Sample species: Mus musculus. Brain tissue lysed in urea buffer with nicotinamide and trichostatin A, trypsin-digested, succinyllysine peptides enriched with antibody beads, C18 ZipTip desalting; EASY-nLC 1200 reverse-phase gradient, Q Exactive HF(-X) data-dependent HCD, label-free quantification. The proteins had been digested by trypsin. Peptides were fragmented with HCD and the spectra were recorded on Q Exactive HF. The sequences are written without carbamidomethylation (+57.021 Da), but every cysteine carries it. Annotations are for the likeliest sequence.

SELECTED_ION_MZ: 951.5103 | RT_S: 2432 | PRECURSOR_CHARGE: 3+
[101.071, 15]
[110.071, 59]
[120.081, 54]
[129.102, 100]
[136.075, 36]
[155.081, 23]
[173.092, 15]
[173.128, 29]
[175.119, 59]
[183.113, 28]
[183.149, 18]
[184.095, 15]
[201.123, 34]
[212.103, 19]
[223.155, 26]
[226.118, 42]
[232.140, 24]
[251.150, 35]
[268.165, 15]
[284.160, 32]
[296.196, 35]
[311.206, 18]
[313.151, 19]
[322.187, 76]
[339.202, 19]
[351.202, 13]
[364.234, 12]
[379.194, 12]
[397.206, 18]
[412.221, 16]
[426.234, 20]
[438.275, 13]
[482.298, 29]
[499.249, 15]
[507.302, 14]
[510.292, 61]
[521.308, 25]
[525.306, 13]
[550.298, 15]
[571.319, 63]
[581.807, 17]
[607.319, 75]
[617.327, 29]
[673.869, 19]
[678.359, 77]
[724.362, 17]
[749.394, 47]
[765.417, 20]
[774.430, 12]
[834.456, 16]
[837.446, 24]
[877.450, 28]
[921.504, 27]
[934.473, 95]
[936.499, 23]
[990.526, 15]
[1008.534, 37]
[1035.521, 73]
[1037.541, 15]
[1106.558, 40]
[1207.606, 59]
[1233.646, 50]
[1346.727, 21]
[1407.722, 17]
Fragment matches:
  175.12 y1 +R
  322.19 y2 +F
  550.30 y3 +K(succ)
  607.32 y4 +G
  678.36 y5 +A
  749.39 y6 +A
  877.45 y7 +Q
  934.47 y8 +G
  1035.52 y9 +T
  1106.56 y10 +A
  1207.61 y11 +T
  1407.72 y13 +TV
  397.21 b4
  510.29 b5 +L
  765.42 b8 +PAS
  921.50 b10 +GV
  1008.53 b11 +S
  1233.65 b14 +PGA
  1346.73 b15 +I
  837.45 y16-NH3²⁺
  379.19 b4-H2O
  990.53 b11-H2O
  482.30 a5
  155.08 int(GP)
  173.09 int(TA)
  173.13 int(VT-CO)
  183.11 int(VT-H2O)
  201.12 int(VT)
  226.12 int(PGA)
  268.17 int(GPL)
  284.16 int(VSP)
  313.15 int(PASG)
  339.20 int(PGAI)
  412.22 int(PASGV)
  499.25 int(PASGVS)
  101.07 immonium Q
  120.08 immonium F
Interpretation: LEGPLPASGVSPGAIVTVTATGQAAGK(succ)FR
Certainty: 99%
Mods: succinylation on K27
Molecular formula: C126H206N34O41
Theoretical neutral mass: 2851.5080 Da
Precursor mass error: +0.4 ppm